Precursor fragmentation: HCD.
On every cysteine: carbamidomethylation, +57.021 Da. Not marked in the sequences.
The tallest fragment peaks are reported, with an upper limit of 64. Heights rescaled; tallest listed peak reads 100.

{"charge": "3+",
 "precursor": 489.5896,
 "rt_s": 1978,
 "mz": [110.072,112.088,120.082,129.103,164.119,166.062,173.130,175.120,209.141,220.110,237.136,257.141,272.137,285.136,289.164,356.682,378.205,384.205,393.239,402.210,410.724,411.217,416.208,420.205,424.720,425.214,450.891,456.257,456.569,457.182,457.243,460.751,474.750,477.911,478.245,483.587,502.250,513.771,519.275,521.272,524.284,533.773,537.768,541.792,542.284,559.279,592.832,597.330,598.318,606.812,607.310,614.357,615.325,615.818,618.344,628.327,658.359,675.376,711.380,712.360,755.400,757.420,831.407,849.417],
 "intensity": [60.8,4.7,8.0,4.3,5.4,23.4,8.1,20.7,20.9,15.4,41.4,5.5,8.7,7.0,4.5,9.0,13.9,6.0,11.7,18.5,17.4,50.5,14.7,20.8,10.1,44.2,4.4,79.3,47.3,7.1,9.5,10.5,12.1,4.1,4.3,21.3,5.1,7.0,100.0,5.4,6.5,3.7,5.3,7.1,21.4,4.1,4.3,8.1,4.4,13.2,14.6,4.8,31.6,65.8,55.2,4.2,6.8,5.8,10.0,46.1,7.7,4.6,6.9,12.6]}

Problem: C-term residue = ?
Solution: R, arginine.

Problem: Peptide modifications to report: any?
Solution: Yes. To be listed: deamidation on N6.

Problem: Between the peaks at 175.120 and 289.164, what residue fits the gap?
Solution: For a gap of 114.044, the match is asparagine (N), with residue mass 114.043.

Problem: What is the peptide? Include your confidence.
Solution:
#1 RVHFGN(deam)HVVMNR | confident, 99%

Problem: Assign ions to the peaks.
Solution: y1 = 175.120, y2 = 289.164, y3 = 420.205, y4 = 519.275, y5 = 618.344, y6 = 755.400, y6++ = 378.205, y9++ = 537.768, b3 = 393.239, b5 = 597.330, b6 = 712.360, b6++ = 356.682, b7 = 849.417, b7++ = 425.214, b8++ = 474.750, b9++ = 524.284, y2-NH3 = 272.137, y4-NH3 = 502.250, b7-H2O = 831.407, b7-H2O++ = 416.208, prec-H2O+++ = 483.587, int. VH-CO = 209.141, int. VH = 237.136, int. HF-CO = 257.141, int. HF = 285.136, int. VHF = 384.205, immonium H = 110.072, immonium R-NH3 = 112.088, immonium F = 120.082

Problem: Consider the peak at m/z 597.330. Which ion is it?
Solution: m/z 597.330 is assigned as b5, that is, the first 5 residues (RVHFG), charge 1+.

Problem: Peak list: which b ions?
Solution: b3, b5, b6, b7, b8 and b9.